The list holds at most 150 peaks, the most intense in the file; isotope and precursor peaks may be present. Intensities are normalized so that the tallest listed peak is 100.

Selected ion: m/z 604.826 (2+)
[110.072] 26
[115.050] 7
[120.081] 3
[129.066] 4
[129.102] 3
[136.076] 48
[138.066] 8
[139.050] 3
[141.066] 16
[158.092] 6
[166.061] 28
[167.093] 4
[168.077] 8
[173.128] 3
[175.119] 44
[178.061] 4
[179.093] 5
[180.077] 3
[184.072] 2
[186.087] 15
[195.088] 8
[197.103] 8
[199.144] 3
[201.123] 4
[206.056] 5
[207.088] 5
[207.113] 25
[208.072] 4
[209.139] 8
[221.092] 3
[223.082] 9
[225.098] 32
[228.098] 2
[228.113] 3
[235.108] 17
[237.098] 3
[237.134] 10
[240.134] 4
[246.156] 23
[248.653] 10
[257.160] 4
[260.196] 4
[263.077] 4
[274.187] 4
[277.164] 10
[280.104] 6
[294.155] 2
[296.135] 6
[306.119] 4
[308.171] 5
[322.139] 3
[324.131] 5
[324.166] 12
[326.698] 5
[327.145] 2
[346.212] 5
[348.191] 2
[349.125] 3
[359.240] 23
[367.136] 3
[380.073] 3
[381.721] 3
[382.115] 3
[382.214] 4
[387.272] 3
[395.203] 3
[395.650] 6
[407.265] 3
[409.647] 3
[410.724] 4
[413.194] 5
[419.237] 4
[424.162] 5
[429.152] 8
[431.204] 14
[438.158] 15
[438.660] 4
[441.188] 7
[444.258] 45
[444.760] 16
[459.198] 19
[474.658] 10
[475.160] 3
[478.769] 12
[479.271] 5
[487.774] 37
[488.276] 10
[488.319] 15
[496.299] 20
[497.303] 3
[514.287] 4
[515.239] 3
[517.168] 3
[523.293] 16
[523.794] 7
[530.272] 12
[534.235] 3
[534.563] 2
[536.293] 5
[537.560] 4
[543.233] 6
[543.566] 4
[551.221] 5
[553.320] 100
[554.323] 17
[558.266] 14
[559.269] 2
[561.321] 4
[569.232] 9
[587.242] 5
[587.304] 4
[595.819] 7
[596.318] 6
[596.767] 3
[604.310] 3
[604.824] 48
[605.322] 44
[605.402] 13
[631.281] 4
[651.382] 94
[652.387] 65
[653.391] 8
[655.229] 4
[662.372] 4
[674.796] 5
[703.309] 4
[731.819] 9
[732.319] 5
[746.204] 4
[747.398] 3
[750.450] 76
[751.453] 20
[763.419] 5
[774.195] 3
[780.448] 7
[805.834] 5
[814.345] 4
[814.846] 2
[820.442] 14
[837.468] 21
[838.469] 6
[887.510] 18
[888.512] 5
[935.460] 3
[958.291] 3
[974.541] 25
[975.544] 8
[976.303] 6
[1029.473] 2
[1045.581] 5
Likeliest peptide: YASHVYTLVR
Probability correct: 0.99
Modified residues: none; Molecular formula: C56H85N15O15; Calculated monoisotopic mass: 1207.6350 Da; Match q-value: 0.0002; From protein: Thioredoxin reductase (A0A0F7SW89); Position in protein: 205-214; Order taken from the database: none
Identified fragments:
- 175.119: y_1 +R
- 274.187: y_2 +V
- 387.272: y_3 +L
- 488.319: y_4 +T
- 651.382: y_5 +Y
- 750.450: y_6 +V
- 887.510: y_7 +H
- 444.258: y_7++
- 974.541: y_8 +S
- 487.774: y_8++
- 1045.581: y_9 +A
- 523.293: y_9++
- 235.108: b_2 +YA
- 322.139: b_3 +S
- 459.198: b_4 +H
- 558.266: b_5 +V
- 935.460: b_8 +YTL
- 158.092: y_1-NH3
- 257.160: y_2-NH3
- 478.769: y_8-H2O++
- 514.287: y_9-H2O++
- 441.188: b_4-H2O
- 207.113: a_2
- 431.204: a_4
- 530.272: a_5
- 595.819: precursor-H2O++
- 604.824: precursor++
- 197.103: int SH-CO
- 207.088: int SH-H2O
- 209.139: int HV-CO
- 225.098: int SH
- 237.134: int HV
- 296.135: int ASH
- 324.166: int SHV
- 395.203: int ASHV
- 110.072: immonium H
- 136.076: immonium Y
- 444.760: y_7++ 13C
- 479.271: y_8-H2O++ 13C
- 488.276: y_8++ 13C
- 523.794: y_9++ 13C
- 559.269: b_5 13C
- 596.318: precursor-H2O++ 13C
- 605.322: precursor++ 13C
- 652.387: y_5 13C
- 653.391: y_5 13C2
- 751.453: y_6 13C
- 888.512: y_7 13C
- 975.544: y_8 13C

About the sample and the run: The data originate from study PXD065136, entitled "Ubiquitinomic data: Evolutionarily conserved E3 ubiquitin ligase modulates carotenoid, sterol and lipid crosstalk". Species sampled: Phaffia rhodozyma. Recorded for this sample: strain: CBS 6938; material: cells; time: 12 h culture; extract: K-ε-GG ubiquitin remnant peptide enrichment. Proteins were digested with trypsin. Spectra were recorded on Q Exactive HF-X using HCD fragmentation.